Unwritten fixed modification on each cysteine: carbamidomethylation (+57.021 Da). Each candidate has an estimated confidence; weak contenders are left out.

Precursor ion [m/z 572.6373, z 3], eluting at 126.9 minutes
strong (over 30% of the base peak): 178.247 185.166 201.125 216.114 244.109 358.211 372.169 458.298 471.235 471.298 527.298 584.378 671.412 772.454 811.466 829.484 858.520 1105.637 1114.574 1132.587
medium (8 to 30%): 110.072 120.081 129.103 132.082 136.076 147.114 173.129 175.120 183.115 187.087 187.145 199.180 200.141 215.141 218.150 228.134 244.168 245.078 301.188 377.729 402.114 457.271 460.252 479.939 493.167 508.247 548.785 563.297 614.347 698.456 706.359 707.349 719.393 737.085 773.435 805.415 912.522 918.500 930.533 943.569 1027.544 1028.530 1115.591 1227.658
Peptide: GWQVISDTGTSLIGGPK (secure, 99%)
Modified residues: none; Mass error: +0.6 ppm; Matched intensity: 60%; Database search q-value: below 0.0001; From protein: Peptidase A1 domain-containing protein (asp-2, Q86NE0); Observed mass: 1714.890 Da; Stretches of unproven order: G1-W2, S6-D7
Peak labels: {"y1+ +K": 147.114, "y2+ +P": 244.168, "y3+ +G": 301.188, "y4+ +G": 358.211, "y5+ +I": 471.298, "y6+ +L": 584.378, "y7+ +S": 671.412, "y8+ +T": 772.454, "y9+ +G": 829.484, "y10+ +T": 930.533, "y12+ +SD": 1132.587, "b2+ +GW": 244.109, "b3+ +Q": 372.169, "b4+ +V": 471.235, "y1-H2O+": 129.103, "y8-H2O++": 377.729, "y9-H2O+": 811.466, "y10-H2O+": 912.522, "y11-H2O+": 1027.544, "y11-NH3+": 1028.530, "y12-H2O+": 1114.574, "y13-H2O+": 1227.658, "a2+": 216.114, "int. IS-CO": 173.129, "int. IS-H2O": 183.115, "int. QV-CO": 200.141, "int. IS": 201.125, "int. QV": 228.134, "int. WQVI": 527.298}

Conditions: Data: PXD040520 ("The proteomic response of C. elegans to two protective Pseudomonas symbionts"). Sample from Caenorhabditis elegans. Sample details: material: whole body; genotype: wild type; treatment: Pseudomonas lurida MYb11; time: 12 h post L4 (young adult); medium: peptone-free medium plates. Protease for the digest: trypsin. Recorded with HCD fragmentation (instrument: Orbitrap Fusion Lumos).